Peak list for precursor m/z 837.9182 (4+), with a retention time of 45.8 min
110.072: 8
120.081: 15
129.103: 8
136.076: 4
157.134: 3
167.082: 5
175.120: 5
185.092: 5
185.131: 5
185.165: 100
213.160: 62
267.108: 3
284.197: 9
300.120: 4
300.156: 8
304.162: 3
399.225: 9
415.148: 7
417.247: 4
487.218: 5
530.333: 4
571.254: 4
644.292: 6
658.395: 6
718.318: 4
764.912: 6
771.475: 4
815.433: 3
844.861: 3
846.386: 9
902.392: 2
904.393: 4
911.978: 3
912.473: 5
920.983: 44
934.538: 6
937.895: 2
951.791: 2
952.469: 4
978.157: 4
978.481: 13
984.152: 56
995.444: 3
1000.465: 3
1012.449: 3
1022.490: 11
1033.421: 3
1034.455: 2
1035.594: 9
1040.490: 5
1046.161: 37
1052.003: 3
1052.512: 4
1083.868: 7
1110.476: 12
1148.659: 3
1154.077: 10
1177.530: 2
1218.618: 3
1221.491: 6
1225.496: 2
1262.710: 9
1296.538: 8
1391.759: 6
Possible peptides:
#1 VLADPSDDTKGFFDPNTHENLTYLQLLER, 0.70
#2 VLADPSDDTKGFFDPNTHENLTYLQLLQ(+0.98)R, 0.20
More than one peptide fits the precursor and some of the fragments.
Fragment assignments (first sequence): imm H (110.072), imm F (120.081), imm Y (136.076), int LA-CO (157.134), int PS-H2O (167.082), y1 (175.120), int PS (185.092), int LA (185.131), a2 (185.165), b2 (213.160), int HE (267.108), b3 (284.197), int DPS (300.120), int LAD (300.156), y2 (304.162), b4 (399.225), int DPSD (415.148), y3 (417.247), y4 (530.333), int PSDDTK (644.292), y5 (658.395), y12 2+ (764.912), y6 (771.475), y13 2+ (815.433), y15-H2O 2+ (911.978), y15-NH3 2+ (912.473), y15 2+ (920.983), y7 (934.538), y24 3+ (951.791), y25 3+ (984.152), y26 3+ (1022.490), y8 (1035.594), y27 3+ (1046.161), y28 3+ (1083.868), y9 (1148.659), y19 2+ (1154.077), y10 (1262.710), y11 (1391.759)

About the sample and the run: Sampled organism(s): Homo sapiens. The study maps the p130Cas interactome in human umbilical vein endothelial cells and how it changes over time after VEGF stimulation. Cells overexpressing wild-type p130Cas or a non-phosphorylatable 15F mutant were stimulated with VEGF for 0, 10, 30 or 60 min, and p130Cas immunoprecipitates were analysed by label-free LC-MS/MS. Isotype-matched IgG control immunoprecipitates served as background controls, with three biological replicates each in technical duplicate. Experimental condition: strain: HUVEC; material: endothelial cell lysate immunoprecipitate; treatment: VEGF; time: 30 min; extract: control IP (mouse IgG); method: nanoLC-MS/MS Q Exactive, label-free DDA. The protease used was trypsin. Method used for fragmentation: HCD.